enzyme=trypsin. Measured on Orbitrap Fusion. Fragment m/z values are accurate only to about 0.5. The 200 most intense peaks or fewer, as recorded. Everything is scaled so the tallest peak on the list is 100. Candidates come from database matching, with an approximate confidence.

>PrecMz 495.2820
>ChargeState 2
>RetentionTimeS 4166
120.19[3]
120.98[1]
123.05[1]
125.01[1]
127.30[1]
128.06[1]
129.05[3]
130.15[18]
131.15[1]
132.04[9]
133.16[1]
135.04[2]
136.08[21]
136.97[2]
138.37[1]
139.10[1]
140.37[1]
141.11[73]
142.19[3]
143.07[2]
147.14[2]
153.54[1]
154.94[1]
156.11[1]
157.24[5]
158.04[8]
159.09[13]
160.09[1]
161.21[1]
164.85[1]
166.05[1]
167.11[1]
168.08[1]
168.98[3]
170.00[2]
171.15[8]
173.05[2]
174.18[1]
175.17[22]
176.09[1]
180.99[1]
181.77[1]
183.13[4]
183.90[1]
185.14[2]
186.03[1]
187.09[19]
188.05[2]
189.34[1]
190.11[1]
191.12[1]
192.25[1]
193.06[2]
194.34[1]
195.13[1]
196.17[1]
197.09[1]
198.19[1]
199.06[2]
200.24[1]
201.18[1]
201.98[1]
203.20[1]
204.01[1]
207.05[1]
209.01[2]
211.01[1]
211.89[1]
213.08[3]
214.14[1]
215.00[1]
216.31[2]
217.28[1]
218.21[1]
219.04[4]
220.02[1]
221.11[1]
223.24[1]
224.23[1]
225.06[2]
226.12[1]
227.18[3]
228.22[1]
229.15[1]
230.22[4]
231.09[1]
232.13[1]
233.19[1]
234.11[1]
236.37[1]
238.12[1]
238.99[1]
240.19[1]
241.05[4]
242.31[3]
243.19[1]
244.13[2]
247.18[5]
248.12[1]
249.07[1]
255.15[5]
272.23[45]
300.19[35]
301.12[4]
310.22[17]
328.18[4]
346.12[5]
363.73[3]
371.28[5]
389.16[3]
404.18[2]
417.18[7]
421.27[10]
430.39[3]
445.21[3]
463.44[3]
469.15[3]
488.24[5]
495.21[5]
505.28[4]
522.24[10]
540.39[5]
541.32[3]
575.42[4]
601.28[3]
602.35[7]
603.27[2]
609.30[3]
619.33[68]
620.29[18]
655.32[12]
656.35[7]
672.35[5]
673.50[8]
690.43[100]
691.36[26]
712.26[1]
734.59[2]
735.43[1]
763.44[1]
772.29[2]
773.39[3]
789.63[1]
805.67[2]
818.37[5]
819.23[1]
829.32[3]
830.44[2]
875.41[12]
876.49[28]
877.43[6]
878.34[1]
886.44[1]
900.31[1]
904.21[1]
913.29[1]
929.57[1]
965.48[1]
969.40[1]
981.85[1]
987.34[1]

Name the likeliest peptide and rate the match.
#1 LWAPTFVR | very high

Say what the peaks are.
ion	m/z
y6	690.43
y5	619.33
a2	272.23
b2	300.19
y7	876.49
y6 iso1	691.36
y1	175.17
y5 iso1	620.29
y5^2	310.22
imm(W)	159.09
y4	522.24
y3	421.27
y1-17	158.04
y5-17	602.35
y7 iso1	877.43
b3	371.28
y6-18	672.35
y4-17	505.28
imm(F)	120.19
y5-18	601.28
y5-17 iso1	603.27

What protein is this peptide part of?
Lysine--tRNA ligase (lysS1, I7FU37), residues 397 to 404; the same sequence is also encoded elsewhere (other genes: 1).

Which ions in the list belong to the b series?
b2 and b3.

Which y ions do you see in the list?
y1, y3, y4, y5, y6 and y7.

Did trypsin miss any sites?
There are none.